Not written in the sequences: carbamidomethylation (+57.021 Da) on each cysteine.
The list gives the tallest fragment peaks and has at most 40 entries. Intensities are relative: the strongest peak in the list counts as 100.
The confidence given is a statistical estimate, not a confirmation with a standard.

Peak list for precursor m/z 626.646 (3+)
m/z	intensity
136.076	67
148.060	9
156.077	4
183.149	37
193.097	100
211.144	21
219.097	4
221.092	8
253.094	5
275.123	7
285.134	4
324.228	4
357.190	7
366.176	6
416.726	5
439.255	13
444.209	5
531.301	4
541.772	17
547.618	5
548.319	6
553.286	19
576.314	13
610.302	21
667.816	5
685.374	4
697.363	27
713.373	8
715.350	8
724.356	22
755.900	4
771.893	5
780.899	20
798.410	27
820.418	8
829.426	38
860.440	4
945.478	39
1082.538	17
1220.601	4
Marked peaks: 193.097 a2 | 136.076 immonium Y | 945.478 y9 | 829.426 y15 2+ | 183.149 internal-PL-CO | 697.363 y7 | 798.410 y8 | 724.356 y13 2+ | 610.302 y11 2+ | 211.144 internal-PL | 780.899 y14 2+ | 553.286 y15 3+ | 541.772 y10 2+ | 1082.538 y10 | 439.255 internal-PLLD | 576.314 internal-PLLDH | 148.060 y1 | 221.092 b2 | 713.373 internal-PLLDHH | 715.350 y13-H2O 2+ | 820.418 y15-H2O 2+ | 275.123 internal-HH | 366.176 internal-LDH | 444.209 y5 | 771.893 y14-H2O 2+ | 667.816 y12 2+ | 253.094 internal-DH | 324.228 internal-PLL | 285.134 internal-HF | 219.097 y2
Candidates:
1. GYPLLDHHFTPRPGAAE, near certain, 99%
Bond coverage: 12 of 16; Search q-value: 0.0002; Organism: Caulobacter vibrioides

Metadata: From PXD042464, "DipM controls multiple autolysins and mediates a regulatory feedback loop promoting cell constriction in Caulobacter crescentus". Sample from Caulobacter vibrioides. The protease used was trypsin. Instrument and fragmentation method: Q Exactive Plus, HCD.